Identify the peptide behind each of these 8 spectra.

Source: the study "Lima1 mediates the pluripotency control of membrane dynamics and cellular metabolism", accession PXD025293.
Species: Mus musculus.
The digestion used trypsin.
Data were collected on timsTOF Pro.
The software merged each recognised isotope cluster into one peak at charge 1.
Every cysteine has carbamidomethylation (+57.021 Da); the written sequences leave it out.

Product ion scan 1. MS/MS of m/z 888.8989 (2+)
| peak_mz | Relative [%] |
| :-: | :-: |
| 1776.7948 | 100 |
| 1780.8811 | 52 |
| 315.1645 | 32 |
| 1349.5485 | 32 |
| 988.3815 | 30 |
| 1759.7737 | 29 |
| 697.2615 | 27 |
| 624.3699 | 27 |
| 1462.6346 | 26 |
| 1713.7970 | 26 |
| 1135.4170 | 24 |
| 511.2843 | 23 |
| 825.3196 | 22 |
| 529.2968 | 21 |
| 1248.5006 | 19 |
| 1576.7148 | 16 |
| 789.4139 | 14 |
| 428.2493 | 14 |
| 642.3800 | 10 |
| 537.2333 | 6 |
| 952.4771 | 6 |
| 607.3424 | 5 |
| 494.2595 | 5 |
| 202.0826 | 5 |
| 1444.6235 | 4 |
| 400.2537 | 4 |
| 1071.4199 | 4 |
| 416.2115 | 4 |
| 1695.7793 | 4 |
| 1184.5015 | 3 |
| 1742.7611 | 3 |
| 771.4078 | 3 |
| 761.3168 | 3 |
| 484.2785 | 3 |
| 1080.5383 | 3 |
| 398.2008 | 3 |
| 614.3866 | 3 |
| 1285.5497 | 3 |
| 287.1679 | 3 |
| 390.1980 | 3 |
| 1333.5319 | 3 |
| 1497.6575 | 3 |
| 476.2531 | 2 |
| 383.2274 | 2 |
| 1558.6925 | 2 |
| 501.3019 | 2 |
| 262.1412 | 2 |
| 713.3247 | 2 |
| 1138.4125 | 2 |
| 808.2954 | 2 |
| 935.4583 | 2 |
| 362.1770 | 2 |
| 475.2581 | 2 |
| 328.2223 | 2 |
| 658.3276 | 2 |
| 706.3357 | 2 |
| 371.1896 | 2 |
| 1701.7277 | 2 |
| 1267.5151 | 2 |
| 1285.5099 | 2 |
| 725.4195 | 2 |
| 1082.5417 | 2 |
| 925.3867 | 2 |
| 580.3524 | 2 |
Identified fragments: 262.1412 [y2 +DK], 390.1980 [y3 +Q], 537.2333 [y4 +M(ox)], 697.2615 [y5 +C], 825.3196 [y6 +Q], 988.3815 [y7 +Y], 1135.4170 [y8 +M(ox)], 1248.5006 [y9 +L], 1349.5485 [y10 +T], 1462.6346 [y11 +L], 202.0826 [b2 +SN], 315.1645 [b3 +I], 428.2493 [b4 +L], 529.2968 [b5 +T], 642.3800 [b6 +L], 789.4139 [b7 +M(ox)], 952.4771 [b8 +Y], 1080.5383 [b9 +Q], 761.3168 [y6-64], 808.2954 [y6-17], 1071.4199 [y8-64], 1184.5015 [y9-64], 1285.5497 [y10-64], 1444.6235 [y11-18], 1558.6925 [y12-17], 511.2843 [b5-18], 624.3699 [b6-18], 725.4195 [b7-64], 771.4078 [b7-18], 935.4583 [b8-17], 1497.6575 [b12-18], 287.1679 [a3], 400.2537 [a4], 501.3019 [a5], 614.3866 [a6], 1776.7948 [precursor], 328.2223 [int. ILT], 475.2581 [int. LTLM(ox)]
Call: SNILTLM(ox)YQCM(ox)QDK (high)
Modified residues: oxidation on M7 and oxidation on M11; Molecular formula: C73H121N19O26S3; Cleavages seen: 11 of 13; Species: Mus musculus; Order not shown by the fragments: S1-N2, D13-K14

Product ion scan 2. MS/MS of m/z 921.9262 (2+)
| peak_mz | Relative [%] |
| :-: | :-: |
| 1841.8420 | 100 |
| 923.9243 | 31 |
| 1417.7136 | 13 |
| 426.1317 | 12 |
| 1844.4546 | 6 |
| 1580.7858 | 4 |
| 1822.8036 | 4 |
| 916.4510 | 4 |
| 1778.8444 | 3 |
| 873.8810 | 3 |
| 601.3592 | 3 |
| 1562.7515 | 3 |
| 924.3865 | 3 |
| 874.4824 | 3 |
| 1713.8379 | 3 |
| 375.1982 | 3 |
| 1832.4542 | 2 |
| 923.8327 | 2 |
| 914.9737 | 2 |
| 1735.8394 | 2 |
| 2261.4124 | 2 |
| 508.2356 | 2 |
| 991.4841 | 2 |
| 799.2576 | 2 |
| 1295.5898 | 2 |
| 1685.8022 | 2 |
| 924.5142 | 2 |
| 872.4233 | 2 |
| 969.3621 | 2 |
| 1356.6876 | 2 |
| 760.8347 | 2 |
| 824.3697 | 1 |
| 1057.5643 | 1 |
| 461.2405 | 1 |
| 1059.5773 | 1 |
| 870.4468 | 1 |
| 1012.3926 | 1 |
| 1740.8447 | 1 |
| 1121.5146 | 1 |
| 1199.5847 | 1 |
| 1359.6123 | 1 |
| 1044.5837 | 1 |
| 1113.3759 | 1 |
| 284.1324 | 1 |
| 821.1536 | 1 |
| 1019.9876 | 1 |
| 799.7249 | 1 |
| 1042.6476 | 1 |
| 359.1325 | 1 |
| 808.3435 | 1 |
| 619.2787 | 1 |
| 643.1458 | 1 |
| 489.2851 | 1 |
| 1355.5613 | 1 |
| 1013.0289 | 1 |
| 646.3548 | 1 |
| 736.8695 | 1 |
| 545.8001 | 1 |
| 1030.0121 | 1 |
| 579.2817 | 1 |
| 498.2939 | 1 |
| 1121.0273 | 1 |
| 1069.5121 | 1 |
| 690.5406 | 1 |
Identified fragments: 375.1982 [y3 +NNK], 601.3592 [y5 +II], 874.4824 [y7 +CI], 1044.5837 [y9 +GI], 1417.7136 [y12 +PEM(ox)], 1580.7858 [y13 +Y], 426.1317 [b3 +M(ox)DY], 799.2576 [b6 +PEM(ox)], 969.3621 [b8 +GI], 1355.5613 [b11 +CII], 1562.7515 [y13-18]
Call: M(ox)DYPEM(ox)GICIIINNK (high)
Modified residues: oxidation on M1 and oxidation on M6; Molecular formula: C78H127N19O26S3; Cleavages seen: 7 of 14; Species: Mus musculus; Order not shown by the fragments: M1-D2, P4-M6, G7-I8, C9-I10, N13-K15

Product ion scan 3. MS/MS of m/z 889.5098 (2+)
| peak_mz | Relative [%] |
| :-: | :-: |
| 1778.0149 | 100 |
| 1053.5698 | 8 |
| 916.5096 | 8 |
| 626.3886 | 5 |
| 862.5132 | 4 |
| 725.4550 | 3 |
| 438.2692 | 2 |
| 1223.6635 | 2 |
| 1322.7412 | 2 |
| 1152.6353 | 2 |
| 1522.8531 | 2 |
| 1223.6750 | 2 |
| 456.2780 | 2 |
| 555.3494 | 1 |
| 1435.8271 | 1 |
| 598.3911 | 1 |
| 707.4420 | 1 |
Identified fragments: 916.5096 [y9], 1053.5698 [y10 +H], 1152.6353 [y11 +V], 1223.6750 [y12 +A], 1322.7412 [y13 +V], 1435.8271 [y14 +L], 1522.8531 [y15 +S], 456.2780 [b5], 555.3494 [b6 +V], 626.3886 [b7 +A], 725.4550 [b8 +V], 862.5132 [b9 +H], 438.2692 [b5-18], 707.4420 [b8-18], 598.3911 [a7], 1778.0149 [precursor]
Call: GVVSLVAVHPSTVNTLGK (fairly high)
Modified residues: none; Molecular formula: C79H136N22O24; Cleavages seen: 7 of 17; Species: Mus musculus; Order not shown by the fragments: G1-V3, P10-K18

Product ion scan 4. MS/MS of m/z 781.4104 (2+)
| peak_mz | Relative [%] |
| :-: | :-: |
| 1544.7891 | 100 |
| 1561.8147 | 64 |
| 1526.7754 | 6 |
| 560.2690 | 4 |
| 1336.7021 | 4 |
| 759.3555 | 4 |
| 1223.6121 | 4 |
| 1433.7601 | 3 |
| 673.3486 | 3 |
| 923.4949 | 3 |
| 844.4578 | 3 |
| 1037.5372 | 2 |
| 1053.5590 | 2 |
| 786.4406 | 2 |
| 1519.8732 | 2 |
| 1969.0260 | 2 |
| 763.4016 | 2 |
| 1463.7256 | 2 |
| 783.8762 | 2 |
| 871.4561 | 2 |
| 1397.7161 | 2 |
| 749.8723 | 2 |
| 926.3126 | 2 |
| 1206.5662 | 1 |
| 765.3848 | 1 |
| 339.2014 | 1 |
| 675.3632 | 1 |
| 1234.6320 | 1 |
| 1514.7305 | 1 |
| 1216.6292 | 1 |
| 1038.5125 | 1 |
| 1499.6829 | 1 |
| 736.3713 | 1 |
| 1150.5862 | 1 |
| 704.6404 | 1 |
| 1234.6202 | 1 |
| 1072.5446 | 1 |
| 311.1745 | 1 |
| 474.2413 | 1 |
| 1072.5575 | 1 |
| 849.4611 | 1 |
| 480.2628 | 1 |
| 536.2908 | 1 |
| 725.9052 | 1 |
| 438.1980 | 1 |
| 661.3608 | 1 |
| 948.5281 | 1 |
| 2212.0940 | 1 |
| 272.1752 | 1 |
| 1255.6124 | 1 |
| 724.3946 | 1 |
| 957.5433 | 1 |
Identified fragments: 560.2690 [y4], 673.3486 [y5 +L], 786.4406 [y6 +L], 923.4949 [y7 +H], 1037.5372 [y8 +N], 1223.6121 [y9 +W], 1336.7021 [y10 +L], 1433.7601 [y11 +P], 339.2014 [b3 +QPL], 759.3555 [b6-17], 871.4561 [b7-18], 1072.5575 [b9-17], 536.2908 [b9-18^2+], 1234.6320 [b10-18], 1561.8147 [precursor]
Call: QPLWNHLLSYYK (high)
Modified residues: none; Molecular formula: C76H108N18O18; Cleavages seen: 8 of 11; Species: Mus musculus; Order not shown by the fragments: S9-K12

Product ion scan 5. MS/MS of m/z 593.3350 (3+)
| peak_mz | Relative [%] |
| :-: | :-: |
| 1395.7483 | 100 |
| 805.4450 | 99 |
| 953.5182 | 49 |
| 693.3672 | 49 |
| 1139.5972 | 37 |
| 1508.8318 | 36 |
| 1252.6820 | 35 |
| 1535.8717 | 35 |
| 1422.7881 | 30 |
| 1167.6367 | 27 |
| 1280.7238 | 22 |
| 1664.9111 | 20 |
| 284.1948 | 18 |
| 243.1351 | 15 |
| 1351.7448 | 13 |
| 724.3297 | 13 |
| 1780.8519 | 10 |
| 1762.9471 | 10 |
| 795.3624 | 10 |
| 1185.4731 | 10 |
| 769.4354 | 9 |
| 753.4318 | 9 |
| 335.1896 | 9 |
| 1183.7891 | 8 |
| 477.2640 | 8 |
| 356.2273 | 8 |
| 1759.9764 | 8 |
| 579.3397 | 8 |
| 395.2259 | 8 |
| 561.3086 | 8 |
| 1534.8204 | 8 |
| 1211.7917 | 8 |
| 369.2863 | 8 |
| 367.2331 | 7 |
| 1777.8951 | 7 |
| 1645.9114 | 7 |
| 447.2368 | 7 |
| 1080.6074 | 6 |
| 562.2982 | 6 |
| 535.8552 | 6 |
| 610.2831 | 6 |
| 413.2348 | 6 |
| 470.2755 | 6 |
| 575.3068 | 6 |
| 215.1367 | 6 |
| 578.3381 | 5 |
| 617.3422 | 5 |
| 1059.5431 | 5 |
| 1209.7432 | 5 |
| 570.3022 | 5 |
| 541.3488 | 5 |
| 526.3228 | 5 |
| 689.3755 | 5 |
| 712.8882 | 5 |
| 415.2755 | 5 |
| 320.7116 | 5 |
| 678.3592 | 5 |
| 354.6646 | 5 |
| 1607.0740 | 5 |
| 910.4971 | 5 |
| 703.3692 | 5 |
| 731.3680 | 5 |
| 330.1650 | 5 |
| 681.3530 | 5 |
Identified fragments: 578.3381 [y4], 693.3672 [y5 +D], 953.5182 [y7 +FL], 477.2640 [y7^2+], 1139.5972 [y8 +W], 570.3022 [y8^2+], 1252.6820 [y9 +L], 1351.7448 [y10 +V], 1422.7881 [y11 +A], 1535.8717 [y12 +L], 1664.9111 [y13 +E], 243.1351 [b2 +IE], 526.3228 [b5 +LAV], 561.3086 [y4-17], 215.1367 [a2], 284.1948 [int. LAV], 447.2368 [int. LWF], 470.2755 [int. AVLW]
Call: IELAVLWFLDQFRK (high)
Modified residues: none; Molecular formula: C87H132N20O20; Cleavages seen: 9 of 13; Species: Mus musculus; Order not shown by the fragments: F8-L9, Q11-K14

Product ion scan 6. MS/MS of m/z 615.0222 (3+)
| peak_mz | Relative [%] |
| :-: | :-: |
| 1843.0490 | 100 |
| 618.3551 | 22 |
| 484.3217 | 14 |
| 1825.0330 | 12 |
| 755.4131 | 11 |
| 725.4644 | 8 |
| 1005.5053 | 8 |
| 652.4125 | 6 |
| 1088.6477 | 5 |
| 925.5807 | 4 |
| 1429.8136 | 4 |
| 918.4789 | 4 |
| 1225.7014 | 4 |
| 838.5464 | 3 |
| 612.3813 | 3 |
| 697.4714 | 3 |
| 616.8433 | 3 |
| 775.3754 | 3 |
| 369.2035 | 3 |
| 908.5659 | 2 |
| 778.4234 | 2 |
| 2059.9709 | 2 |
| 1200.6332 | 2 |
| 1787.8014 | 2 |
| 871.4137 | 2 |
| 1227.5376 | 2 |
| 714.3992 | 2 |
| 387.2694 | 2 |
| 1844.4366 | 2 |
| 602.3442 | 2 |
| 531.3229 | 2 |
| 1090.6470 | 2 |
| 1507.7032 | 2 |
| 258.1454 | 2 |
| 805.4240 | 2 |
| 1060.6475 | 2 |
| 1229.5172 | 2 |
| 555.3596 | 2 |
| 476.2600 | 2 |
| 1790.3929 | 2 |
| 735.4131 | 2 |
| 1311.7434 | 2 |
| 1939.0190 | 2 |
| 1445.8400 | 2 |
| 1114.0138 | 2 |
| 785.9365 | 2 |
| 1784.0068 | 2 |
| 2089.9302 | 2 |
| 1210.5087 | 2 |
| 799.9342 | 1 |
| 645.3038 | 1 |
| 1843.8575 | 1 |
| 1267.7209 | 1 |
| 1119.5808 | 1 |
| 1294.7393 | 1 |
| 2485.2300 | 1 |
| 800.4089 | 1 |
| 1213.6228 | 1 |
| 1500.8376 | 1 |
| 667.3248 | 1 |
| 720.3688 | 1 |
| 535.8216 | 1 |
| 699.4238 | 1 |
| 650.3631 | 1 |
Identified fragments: 531.3229 [y5], 618.3551 [y6 +S], 755.4131 [y7 +H], 918.4789 [y8 +Y], 1005.5053 [y9 +S], 612.3813 [b5], 725.4644 [b6 +I], 838.5464 [b7 +L], 925.5807 [b8 +S], 1088.6477 [b9 +Y], 1225.7014 [b10 +H], 369.2035 [y7-18^2+], 714.3992 [y13-18^2+], 778.4234 [y14-18^2+], 535.8216 [b9-18^2+], 697.4714 [a6], 1060.6475 [a9], 1843.0490 [precursor], 258.1454 [int. SIG]
Call: RIQITILSYHSSIGVR (high)
Modified residues: none; Molecular formula: C82H139N25O23; Cleavages seen: 7 of 15; Species: Mus musculus; Order not shown by the fragments: R1-T5, S12-R16

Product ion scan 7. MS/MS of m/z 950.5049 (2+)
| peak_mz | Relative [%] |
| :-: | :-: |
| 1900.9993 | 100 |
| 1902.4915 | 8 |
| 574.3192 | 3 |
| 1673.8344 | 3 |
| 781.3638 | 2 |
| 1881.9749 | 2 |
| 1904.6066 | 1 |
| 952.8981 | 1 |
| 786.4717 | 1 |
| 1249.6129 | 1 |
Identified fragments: 574.3192 [y5], 786.4717 [y7 +IV], 1673.8344 [y14], 781.3638 [b6]
Call: LLCEHQFSVIVGELQK (fairly high)
Modified residues: only the fixed ones; Molecular formula: C85H138N22O25S; Cleavages seen: 4 of 15; Species: Mus musculus; Order not shown by the fragments: C3-Q6, F7-V9, I10-V11, G12-K16

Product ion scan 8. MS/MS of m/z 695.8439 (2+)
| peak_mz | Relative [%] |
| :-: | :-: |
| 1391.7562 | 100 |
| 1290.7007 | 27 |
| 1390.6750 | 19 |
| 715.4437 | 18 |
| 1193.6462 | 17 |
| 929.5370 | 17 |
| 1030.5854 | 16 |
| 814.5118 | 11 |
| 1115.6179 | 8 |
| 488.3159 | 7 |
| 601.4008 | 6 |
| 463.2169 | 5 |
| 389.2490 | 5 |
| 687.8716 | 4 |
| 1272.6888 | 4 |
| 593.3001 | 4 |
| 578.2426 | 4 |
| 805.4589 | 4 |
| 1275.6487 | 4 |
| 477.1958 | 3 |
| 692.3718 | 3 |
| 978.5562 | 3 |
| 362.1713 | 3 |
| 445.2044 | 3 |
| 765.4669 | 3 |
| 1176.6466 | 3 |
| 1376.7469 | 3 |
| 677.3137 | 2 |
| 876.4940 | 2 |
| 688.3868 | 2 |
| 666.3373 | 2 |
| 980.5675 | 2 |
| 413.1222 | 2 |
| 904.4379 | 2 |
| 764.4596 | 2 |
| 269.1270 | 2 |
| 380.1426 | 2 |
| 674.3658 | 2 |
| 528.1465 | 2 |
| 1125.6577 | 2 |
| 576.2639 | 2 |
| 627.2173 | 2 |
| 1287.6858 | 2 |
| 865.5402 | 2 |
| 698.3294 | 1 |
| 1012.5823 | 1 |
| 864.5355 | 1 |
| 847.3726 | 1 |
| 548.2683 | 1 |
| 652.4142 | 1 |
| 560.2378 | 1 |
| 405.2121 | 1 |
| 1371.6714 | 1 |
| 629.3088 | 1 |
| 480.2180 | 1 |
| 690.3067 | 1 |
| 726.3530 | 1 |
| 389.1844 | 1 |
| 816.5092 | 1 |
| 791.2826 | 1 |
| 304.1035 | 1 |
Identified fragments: 488.3159 [y4], 601.4008 [y5 +I], 764.4596 [y6 +Y], 978.5562 [y8 +DV], 1115.6179 [y9 +H], 1275.6487 [y10 +C], 413.1222 [b3 +DCH], 528.1465 [b4 +D], 627.2173 [b5 +V], 1390.6750 [precursor]
Call: DCHDVYISLIR (fairly high)
Modified residues: only the fixed ones; Molecular formula: C60H95N17O19S; Cleavages seen: 7 of 10; Species: Mus musculus; Order not shown by the fragments: S8-R11